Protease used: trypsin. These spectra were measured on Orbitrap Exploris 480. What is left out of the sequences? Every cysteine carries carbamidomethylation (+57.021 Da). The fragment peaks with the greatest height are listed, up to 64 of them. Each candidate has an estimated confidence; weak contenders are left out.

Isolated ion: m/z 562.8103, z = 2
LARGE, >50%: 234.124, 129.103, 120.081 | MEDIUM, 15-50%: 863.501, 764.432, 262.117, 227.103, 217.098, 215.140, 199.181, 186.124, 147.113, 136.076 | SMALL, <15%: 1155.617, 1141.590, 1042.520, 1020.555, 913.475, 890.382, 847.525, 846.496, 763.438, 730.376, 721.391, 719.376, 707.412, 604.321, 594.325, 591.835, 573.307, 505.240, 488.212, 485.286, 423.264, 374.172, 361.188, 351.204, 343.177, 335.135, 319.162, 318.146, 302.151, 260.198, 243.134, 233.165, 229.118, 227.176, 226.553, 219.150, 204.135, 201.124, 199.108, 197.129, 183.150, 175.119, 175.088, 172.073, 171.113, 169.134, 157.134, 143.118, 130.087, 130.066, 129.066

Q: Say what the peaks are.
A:
y1 +K 147.11
y2 +I 260.20
y3 +Y 423.26
y5 +GN 594.33
y6 +L 707.41
y7 +G 764.43
y8 +V 863.50
b2 +NF 262.12
b3 +V 361.19
y1-H2O 129.10
y1-NH3 130.09
b3-H2O 343.18
a2 234.12
internal-GL-CO 143.12
internal-GL 171.11
internal-GN 172.07
internal-GNY 335.14
Imm-F 120.08
Imm-Y 136.08

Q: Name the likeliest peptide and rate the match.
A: NFVGLGNYIK (99%)

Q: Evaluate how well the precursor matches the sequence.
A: Calc. m/z 562.8086, error +3.1 ppm.